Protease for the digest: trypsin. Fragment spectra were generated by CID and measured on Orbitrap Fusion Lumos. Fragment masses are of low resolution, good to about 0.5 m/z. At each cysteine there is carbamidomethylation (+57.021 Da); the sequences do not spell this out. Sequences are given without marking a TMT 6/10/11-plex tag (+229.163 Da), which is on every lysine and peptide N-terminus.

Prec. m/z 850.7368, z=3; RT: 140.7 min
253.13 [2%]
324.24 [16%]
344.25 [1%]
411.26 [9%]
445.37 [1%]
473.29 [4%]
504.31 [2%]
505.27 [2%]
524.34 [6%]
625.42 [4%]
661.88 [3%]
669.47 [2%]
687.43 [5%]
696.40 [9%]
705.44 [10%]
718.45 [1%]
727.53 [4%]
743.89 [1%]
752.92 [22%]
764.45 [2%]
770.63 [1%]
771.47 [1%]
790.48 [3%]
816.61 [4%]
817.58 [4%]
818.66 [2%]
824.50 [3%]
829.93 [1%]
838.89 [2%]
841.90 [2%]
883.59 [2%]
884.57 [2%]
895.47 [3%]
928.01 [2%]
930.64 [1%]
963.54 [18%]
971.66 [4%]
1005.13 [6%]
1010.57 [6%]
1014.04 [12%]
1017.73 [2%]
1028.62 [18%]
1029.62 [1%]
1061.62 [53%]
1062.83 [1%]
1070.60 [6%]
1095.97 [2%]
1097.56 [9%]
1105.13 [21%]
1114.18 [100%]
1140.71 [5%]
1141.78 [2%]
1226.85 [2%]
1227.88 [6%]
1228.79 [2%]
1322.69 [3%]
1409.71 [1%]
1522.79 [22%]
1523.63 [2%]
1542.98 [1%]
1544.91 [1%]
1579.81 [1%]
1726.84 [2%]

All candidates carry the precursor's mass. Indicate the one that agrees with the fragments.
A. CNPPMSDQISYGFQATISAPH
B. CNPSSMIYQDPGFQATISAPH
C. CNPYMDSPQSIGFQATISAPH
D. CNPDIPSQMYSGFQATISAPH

Choice C (CNPYMDSPQSIGFQATISAPH).

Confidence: firm
Assignments: 1114.18 is b_18++, 1061.62 is b_17-H2O++, 1522.79 is b_11, 752.92 is b_11-H2O++, 1105.13 is b_18-H2O++, 963.54 is b_15++, 1028.62 is y_10, 324.24 is y_3, 1014.04 is b_16++, 705.44 is b_10++, 696.40 is y_7, 1097.56 is b_7, 411.26 is y_4, 1005.13 is b_16-H2O++, 1070.60 is b_17++, 524.34 is y_5, 1140.71 is b_19-H2O++, 625.42 is y_6, 727.53 is y_14++, 971.66 is y_9, 790.48 is b_12++, 895.47 is b_5, 824.50 is y_8, 661.88 is b_9++, 1322.69 is b_9, 764.45 is b_4, 1523.63 is b_11 13C, 1726.84 is b_13, 504.31 is b_2, 1409.71 is b_10, 1029.62 is y_10 13C, 1579.81 is b_12